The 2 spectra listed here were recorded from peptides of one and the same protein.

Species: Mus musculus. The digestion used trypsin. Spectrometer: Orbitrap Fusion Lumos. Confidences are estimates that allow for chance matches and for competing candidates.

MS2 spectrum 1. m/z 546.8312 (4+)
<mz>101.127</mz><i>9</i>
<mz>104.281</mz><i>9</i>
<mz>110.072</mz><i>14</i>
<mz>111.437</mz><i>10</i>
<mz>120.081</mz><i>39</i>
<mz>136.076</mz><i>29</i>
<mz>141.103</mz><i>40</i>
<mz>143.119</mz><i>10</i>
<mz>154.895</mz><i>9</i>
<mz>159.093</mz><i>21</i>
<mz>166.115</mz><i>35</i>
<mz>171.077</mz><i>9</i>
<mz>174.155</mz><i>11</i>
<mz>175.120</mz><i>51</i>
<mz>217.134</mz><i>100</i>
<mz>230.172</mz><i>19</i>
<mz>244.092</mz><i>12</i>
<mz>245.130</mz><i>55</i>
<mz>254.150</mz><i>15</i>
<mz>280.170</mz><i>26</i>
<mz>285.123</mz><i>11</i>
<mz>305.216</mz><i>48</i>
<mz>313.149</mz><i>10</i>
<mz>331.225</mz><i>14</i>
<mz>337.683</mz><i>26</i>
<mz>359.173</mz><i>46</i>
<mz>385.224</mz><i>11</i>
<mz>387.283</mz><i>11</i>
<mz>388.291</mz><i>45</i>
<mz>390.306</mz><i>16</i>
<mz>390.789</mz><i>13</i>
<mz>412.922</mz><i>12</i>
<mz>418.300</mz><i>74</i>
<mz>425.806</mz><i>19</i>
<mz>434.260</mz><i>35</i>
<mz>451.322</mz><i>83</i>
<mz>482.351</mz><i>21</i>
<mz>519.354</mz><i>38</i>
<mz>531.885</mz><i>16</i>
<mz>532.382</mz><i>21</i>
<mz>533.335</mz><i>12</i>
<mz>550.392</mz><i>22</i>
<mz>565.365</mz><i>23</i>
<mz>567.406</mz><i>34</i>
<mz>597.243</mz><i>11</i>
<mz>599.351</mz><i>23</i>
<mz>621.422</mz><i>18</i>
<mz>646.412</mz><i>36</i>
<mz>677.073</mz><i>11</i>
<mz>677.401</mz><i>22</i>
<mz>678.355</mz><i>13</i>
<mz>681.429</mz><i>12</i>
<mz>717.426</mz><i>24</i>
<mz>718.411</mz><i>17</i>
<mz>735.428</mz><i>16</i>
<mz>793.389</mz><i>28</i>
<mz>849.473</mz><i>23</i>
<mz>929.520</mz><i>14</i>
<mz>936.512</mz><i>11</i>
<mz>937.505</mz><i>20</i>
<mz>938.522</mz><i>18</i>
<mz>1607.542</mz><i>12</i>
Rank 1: [+304.2071]-K[+304.2071]LIVAYVDDLDRR
Estimated confidence: very high
Assigned peaks:
ion	m/z
y1+	175.120
cleaved tag	305.216
y2++	166.115
b5++	567.406
imm(Y)	136.076
y5++	337.683
y4++	280.170
b3++	482.351
b4++ 13C	532.382
b2++	425.806
b4++	531.885
y2+	331.225

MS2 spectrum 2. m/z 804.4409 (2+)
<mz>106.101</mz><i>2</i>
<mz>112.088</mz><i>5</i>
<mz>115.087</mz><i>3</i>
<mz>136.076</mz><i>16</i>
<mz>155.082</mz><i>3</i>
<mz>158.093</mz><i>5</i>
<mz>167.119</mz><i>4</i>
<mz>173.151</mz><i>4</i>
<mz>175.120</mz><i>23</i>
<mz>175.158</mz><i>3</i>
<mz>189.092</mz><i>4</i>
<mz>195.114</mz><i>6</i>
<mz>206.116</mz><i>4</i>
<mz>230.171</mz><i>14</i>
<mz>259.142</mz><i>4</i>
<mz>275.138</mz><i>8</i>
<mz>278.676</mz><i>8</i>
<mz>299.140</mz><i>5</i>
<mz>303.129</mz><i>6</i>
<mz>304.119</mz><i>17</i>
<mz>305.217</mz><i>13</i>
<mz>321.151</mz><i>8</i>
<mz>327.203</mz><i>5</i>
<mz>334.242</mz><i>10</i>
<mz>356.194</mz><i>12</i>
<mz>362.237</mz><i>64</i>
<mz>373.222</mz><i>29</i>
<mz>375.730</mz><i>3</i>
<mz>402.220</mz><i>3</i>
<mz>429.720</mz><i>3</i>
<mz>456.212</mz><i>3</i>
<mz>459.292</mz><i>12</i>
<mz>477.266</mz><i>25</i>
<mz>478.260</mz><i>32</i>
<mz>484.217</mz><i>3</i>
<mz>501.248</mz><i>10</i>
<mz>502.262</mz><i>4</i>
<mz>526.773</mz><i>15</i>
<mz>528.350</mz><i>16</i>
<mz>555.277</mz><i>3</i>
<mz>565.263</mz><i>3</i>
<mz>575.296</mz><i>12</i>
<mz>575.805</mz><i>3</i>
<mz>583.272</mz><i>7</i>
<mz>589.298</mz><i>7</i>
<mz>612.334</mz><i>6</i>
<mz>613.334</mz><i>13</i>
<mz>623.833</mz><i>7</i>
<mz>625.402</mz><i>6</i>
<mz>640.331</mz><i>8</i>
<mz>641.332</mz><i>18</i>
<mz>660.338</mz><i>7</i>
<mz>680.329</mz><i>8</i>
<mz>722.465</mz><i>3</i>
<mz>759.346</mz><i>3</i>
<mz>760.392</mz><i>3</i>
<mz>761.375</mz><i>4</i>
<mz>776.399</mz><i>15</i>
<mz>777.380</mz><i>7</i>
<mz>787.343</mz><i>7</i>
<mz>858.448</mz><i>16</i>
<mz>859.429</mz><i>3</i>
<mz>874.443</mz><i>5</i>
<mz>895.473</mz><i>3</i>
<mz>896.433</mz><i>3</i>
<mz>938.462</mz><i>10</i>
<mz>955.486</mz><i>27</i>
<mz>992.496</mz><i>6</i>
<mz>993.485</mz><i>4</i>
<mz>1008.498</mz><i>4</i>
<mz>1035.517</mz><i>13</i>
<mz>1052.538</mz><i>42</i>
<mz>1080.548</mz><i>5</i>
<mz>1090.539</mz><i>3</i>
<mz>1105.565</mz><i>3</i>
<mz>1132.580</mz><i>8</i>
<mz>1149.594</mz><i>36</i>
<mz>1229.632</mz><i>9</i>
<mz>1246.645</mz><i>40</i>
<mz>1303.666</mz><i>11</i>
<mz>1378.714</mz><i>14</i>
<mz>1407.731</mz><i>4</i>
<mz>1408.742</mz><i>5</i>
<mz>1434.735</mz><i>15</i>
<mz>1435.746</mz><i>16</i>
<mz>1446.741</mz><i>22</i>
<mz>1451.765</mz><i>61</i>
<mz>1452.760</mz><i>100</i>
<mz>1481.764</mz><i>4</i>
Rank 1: [+304.2071]-GPPPPPTASEPTR
Estimated confidence: very high
Assigned peaks:
ion	m/z
b1+	362.237
y10+	1052.538
y12+	1246.645
y11+	1149.594
y3+	373.222
y9+	955.486
y1+	175.120
a3+	528.350
y8+	858.448
y10++	526.773
cleaved tag	305.217
y10-NH3+	1035.517
y3-NH3+	356.194
b2+	459.292
y11++	575.296
a1+	334.242
y9-NH3+	938.462
y12-NH3+	1229.632
y11-NH3+	1132.580
PPTASE internal	583.272
y6+	660.338
y5+	589.298
y12++	623.833
PP internal	195.114
y1-NH3+	158.093
imm(R-NH3)	112.088
y4+	502.262
PP-CO internal	167.119
y7+	761.375
y2-NH3+	259.142
y8++	429.720

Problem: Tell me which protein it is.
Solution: Transcription elongation regulator 1 (Tcerg1, Q8CGF7).

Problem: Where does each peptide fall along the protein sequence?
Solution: KLIVAYVDDLDRR (1071-1083), GPPPPPTASEPTR (1084-1096).

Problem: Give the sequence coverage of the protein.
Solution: 2% (26 of 1100 residues).